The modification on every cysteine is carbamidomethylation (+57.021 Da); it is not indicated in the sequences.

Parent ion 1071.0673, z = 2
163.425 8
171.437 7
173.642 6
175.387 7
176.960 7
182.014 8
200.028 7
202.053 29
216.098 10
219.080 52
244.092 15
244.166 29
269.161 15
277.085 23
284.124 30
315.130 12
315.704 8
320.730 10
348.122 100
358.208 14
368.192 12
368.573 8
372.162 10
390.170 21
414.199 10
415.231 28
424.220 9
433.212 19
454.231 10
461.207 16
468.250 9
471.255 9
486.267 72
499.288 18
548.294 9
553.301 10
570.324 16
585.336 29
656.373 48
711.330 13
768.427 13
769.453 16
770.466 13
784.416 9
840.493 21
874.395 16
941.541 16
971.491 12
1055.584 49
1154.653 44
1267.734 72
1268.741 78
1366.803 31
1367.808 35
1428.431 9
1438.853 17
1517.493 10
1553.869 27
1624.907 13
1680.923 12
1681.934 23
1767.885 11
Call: AM(ox)EIGADAVLVNTAIAVAGNPK
Match confidence: secure, 99%
Chemical formula: C92H157N25O31S
Theoretical neutral mass: 2140.1198 Da
Precursor mass error: +0.1 ppm
Matched intensity: 73%
Bond coverage: 16 of 21
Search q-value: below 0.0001
From protein: Thiazole synthase (thiG, A5FJJ0)
Neutral mass: 2140.120 Da
Order taken from the database: A1-M2, G5-A8, P21-K22
Fragment matches: y2 244.166; y3 358.208; y4 415.231; y5 486.267; y6 585.336; y7 656.373; y8 769.453; y9 840.493; y10 941.541; y11 1055.584; y12 1154.653; y13 1267.734; y14 1366.803; y18 1680.923; b2 219.080; b3 348.122; b4 461.207; b9 874.395; y16-NH3^2 768.427; b3-CH4SO 284.124; b5-CH4SO 454.231; b8-CH4SO 711.330; a4 433.212; int NT 216.098; int GAD 244.092; int M(ox)E 277.085; int GADA 315.130; int M(ox)EI 390.170; y13 isotope 1268.741; y14 isotope 1367.808; y18 isotope 1681.934

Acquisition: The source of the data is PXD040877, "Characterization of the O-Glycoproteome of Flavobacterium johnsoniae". Source organism: Flavobacterium johnsoniae UW101. Sample details: strain: UW101; extract: SDS-PAGE gel bands, trypsin digest. Protein cleavage by trypsin. Tandem mass spectra were obtained on Orbitrap Fusion Lumos.